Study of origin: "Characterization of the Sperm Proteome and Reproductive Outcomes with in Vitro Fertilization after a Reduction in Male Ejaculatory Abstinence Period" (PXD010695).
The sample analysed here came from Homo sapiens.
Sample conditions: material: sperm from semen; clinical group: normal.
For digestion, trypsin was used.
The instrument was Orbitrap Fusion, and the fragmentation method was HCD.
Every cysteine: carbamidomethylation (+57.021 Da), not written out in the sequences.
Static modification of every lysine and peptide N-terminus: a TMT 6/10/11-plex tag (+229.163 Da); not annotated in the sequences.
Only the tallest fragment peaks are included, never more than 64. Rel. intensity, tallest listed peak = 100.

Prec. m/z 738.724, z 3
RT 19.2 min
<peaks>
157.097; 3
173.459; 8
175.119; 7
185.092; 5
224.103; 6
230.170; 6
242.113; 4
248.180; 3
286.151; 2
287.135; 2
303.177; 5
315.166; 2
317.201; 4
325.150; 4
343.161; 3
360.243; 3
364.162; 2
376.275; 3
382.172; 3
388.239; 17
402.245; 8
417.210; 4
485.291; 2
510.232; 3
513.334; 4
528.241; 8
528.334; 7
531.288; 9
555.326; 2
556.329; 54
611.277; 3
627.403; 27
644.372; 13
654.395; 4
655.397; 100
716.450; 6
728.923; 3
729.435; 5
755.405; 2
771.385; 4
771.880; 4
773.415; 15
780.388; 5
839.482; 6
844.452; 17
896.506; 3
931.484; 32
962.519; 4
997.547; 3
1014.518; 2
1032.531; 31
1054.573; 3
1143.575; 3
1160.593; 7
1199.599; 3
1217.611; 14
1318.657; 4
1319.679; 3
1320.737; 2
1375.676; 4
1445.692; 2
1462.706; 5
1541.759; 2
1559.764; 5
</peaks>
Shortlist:
  SAPAVPSGTGQTSAELEVQR, probability 99%
PTMs: only the fixed ones
Formula: C90[13C]4H157N26[15N]O34
Monoisotopic mass: 2213.1491 Da
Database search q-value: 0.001
Source protein: Spondin-2 (SPON2, Q9BUD6)
Location: 125-144
Observed mass: 2213.150 Da
Specificity: one end was not made by the enzyme
Order not shown by the fragments: none
Peak labels:
ion	m/z
y1	175.119
y2	303.177
y3	402.245
y4	531.288
y5	644.372
y6	773.415
y7	844.452
y8	931.484
y9	1032.531
y10	1160.593
y11	1217.611
y12	1318.657
y13	1375.676
y14	1462.706
y15	1559.764
y15^2+	780.388
b1	317.201
b2	388.239
b3	485.291
b4	556.329
b5	655.397
b7	839.482
b8	896.506
b9	997.547
b10	1054.573
y2-NH3	286.151
y6-H2O	755.405
y9-H2O	1014.518
y11-H2O	1199.599
y14-NH3	1445.692
y15-H2O	1541.759
y15-H2O^2+	771.385
y15-NH3^2+	771.880
a2	360.243
a4	528.334
a5	627.403
int(PS-CO)	157.097
int(PS)	185.092
int(PSG-H2O)	224.103
int(PSG)	242.113
int(TGQ)	287.135
int(PSGT)	343.161
int(PSGTGQ)	528.241
whole tag	230.170